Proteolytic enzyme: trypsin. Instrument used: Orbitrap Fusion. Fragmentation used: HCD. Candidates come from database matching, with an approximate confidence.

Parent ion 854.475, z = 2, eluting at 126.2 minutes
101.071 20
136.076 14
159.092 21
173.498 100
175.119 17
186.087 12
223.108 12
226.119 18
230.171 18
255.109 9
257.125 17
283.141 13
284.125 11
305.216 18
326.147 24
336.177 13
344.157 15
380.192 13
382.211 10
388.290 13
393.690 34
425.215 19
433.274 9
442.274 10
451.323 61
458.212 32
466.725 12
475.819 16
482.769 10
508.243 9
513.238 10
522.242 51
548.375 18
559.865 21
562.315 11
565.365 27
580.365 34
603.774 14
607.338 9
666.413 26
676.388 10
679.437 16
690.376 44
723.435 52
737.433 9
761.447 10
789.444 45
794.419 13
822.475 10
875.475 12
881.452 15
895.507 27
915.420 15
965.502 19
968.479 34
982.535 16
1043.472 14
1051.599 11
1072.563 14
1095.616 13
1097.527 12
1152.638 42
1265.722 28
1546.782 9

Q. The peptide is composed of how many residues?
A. 14 residues in total.

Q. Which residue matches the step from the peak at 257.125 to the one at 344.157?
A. The gap equals 87.032 and corresponds to serine (S), which has a residue mass of 87.032.

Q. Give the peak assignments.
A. 451.323 = y1 | 565.365 = y2 | 666.413 = y3 | 723.435 = y4 | 982.535 = y6 | 1095.616 = y7 | 1152.638 = y8 | 1265.722 = y9 | 257.125 = b3 | 344.157 = b4 | 965.502 = y6-NH3 | 326.147 = b4-H2O | 425.215 = b5-H2O | 101.071 = a2 | 305.216 = cleaved tag

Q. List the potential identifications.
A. AGQSVIGLQMGTNK(tmtpro)
Confidence: 99%